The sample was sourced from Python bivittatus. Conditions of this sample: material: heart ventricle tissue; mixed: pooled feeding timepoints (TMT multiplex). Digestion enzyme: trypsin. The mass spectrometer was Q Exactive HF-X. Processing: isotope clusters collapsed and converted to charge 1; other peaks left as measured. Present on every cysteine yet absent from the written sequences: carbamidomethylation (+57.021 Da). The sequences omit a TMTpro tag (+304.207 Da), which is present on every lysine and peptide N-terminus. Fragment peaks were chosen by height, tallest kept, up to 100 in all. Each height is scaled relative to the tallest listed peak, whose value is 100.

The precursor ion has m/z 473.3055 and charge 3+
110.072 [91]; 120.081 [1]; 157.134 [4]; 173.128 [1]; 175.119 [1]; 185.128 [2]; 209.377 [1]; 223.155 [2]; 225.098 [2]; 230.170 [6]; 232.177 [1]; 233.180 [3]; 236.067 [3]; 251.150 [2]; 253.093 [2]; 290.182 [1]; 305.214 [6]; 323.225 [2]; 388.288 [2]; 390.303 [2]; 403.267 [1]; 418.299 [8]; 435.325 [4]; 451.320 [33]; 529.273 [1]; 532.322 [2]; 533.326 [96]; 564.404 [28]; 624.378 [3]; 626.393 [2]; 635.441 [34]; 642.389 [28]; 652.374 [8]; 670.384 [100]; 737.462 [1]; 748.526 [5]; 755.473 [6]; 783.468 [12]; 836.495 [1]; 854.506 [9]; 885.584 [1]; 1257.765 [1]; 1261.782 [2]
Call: LDHLALK
Reliability: secure
Close rivals: nothing close
Modifications: only the fixed ones | Chemical formula: C53[13C]14H114N12[15N]4O16 | Theoretical neutral mass: 1416.8950 Da | Bond coverage: 6 of 6 | From protein: Alpha-actinin-4 (ACTN4, A0A9F5IVS1) | Observed mass: 1416.895 Da | Residues the ladder does not order: none
What each peak is: 110.072: H immonium, 157.134: internal-LA-CO, 185.128: internal-LA, 223.155: internal-HL-CO, 225.098: internal-DH-CO, 251.150: internal-HL, 253.093: internal-DH, 305.214: cleaved tag, 390.303: a1, 418.299: b1, 451.320: y1, 533.326: b2, 564.404: y2, 635.441: y3, 642.389: a3, 652.374: b3-H2O, 670.384: b3, 748.526: y4, 755.473: a4, 783.468: b4, 836.495: b5-H2O, 854.506: b5, 885.584: y5